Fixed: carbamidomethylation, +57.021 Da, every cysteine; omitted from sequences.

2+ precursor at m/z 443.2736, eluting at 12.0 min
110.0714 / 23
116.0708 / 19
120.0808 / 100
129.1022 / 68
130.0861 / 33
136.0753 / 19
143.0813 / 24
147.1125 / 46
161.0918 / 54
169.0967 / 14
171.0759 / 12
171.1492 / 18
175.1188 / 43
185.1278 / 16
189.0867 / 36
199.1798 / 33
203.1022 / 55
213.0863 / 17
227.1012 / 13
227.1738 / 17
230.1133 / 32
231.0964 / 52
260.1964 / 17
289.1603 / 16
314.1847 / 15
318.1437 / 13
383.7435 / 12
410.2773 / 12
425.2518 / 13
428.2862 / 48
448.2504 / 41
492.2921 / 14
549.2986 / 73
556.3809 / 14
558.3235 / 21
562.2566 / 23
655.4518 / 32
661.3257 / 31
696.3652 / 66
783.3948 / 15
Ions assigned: 147.1125 (y1+), 260.1964 (y2+), 428.2862 (y4+), 556.3809 (y5+), 655.4518 (y6+), 231.0964 (b2+), 129.1022 (y1-H2O+), 130.0861 (y1-NH3+), 410.2773 (y4-H2O+), 383.7435 (y7-H2O++), 213.0863 (b2-H2O+), 203.1022 (a2+)
Likeliest peptide: TEVKPALK (near certain, 99%)
Elemental formula: C40H72N10O12
Cleavages seen: 5 of 7
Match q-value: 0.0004
Neutral mass: 884.533 Da
Peptide ends: one end was not made by the enzyme
Order not shown by the fragments: T1-E2, P5-A6

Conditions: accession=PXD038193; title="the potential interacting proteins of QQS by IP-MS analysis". Species sampled: Arabidopsis thaliana. Sample details: material: anthers; time: flower stage 12-15; genotype: QQS overexpression (35S:QQS-GFP); extract: anti-GFP immunoprecipitation. Protein digestion was performed with trypsin. Tandem mass spectra were obtained on LTQ by means of HCD fragmentation.